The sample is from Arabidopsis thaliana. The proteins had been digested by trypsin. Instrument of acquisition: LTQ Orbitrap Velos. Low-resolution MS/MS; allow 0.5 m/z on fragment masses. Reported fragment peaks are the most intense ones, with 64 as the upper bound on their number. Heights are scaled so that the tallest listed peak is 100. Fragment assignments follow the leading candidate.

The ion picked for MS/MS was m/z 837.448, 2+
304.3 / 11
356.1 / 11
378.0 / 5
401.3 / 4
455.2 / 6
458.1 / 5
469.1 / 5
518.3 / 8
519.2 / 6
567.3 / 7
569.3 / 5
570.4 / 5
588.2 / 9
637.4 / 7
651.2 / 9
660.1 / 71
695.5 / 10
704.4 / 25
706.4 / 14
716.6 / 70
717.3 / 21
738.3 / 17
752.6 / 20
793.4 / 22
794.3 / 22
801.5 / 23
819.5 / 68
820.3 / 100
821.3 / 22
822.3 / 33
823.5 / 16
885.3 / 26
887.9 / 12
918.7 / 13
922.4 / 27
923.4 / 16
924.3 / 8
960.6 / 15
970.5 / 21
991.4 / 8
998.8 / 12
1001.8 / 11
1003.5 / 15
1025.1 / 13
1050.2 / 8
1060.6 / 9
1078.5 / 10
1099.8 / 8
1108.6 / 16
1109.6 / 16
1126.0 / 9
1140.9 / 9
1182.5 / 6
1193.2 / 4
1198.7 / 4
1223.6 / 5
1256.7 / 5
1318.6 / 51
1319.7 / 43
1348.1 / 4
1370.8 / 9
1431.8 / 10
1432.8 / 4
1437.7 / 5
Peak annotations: 304.3 = y2 +ER, 518.3 = y4 +VD, 704.4 = y6 +SV, 922.4 = y8 +AF, 1108.6 = y9 +W, 1318.6 = y11 +PL, 660.1 = y11++, 1431.8 = y12 +L, 716.6 = y12++, 356.1 = b3 +LEL, 752.6 = b6 +PLW, 970.5 = b8 +AF, 1370.8 = b12, 401.3 = y3-H2O, 923.4 = y8 iso1, 1319.7 = y11 iso1, 1432.8 = y12 iso1
Top candidate: LELPLWAFSVVDER
Estimated probability: 99%
Modifications: none | Elemental formula: C79H120N18O22 | Matched intensity: 38% | Order not fixed by the main ion series: L1-E2, P4-L5, A7-F8, S9-V10, V11-D12, E13-R14